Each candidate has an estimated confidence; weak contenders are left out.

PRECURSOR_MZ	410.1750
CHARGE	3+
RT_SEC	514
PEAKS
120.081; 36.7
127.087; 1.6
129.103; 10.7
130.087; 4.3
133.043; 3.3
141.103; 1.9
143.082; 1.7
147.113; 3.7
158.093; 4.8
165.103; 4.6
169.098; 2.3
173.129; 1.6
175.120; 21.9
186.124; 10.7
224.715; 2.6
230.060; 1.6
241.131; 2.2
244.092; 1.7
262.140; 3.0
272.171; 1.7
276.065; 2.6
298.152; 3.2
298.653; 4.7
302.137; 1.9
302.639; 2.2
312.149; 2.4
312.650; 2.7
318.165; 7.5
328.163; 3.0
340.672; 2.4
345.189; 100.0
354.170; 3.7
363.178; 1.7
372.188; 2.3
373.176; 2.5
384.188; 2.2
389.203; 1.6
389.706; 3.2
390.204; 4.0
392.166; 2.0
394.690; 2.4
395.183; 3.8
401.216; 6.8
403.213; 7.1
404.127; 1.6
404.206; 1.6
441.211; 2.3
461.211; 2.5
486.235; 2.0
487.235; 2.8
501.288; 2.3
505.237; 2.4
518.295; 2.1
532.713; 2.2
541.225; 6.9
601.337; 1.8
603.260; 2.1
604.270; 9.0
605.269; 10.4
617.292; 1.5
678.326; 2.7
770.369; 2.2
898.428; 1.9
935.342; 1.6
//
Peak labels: y1 (147.113), y2 (262.140), y4 (518.295), y5 (678.326), y7++ (461.211), y8++ (541.225), y1-H2O (129.103), y1-NH3 (130.087), y3-H2O (372.188), y3-NH3 (373.176), y6-H2O++ (394.690), y6-NH3++ (395.183), y8-NH3++ (532.713), int C(cam)DQ (404.127), immonium F (120.081), immonium C(cam) (133.043)
Interpretation: FC(cam)DQC(cam)KQDK (prob. 99%)
PTMs: carbamidomethylation on C2 and carbamidomethylation on C5
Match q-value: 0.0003
Species: Homo sapiens
Precursor neutral mass: 1227.503 Da

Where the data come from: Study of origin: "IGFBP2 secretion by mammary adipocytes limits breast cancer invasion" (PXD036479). The origin of the sample is Homo sapiens. Recorded for this sample: material: conditioned medium; extract: GFP-trap immunoprecipitation after DTBP cross-linking. For digestion, trypsin was used. Acquisition: HCD on Q Exactive HF.